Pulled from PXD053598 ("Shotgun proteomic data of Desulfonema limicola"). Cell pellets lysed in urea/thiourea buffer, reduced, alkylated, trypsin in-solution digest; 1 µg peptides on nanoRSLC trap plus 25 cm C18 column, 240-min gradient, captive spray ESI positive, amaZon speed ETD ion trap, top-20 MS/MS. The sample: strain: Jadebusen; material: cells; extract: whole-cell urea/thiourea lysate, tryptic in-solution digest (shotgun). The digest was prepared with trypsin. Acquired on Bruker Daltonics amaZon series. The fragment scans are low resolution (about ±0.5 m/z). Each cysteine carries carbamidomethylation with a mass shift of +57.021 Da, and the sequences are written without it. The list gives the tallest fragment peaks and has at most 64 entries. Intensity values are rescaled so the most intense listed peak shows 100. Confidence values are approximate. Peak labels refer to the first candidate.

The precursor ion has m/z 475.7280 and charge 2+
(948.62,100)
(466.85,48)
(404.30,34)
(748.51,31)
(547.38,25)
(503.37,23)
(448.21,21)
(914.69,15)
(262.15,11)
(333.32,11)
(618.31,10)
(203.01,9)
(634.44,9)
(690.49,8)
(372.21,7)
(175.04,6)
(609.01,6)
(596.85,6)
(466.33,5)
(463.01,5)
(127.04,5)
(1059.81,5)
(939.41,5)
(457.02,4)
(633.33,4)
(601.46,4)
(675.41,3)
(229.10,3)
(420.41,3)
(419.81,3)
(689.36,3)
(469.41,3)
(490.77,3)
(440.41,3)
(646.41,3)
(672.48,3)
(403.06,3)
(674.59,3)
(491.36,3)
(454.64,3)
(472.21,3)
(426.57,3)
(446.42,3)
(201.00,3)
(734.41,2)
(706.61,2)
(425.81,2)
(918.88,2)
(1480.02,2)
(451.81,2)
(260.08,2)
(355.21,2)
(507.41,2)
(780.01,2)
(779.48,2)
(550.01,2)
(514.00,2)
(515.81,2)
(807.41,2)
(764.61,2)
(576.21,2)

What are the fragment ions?
y2 +SR = 262.15 | y3 +A = 333.32 | y4 +A = 404.30 | y5 +V = 503.37 | y6 +M = 634.44 | y7 +N = 748.51 | y8²⁺ +M = 440.41 | b2 +AM = 203.01 | b4 +NM = 448.21 | b5 +V = 547.38 | b6 +A = 618.31 | b7 +A = 689.36 | b6-NH3 = 601.46 | b7-NH3 = 672.48 | p-H2O²⁺ = 466.85

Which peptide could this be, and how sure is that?
AMNMVAASR, very strong, 99%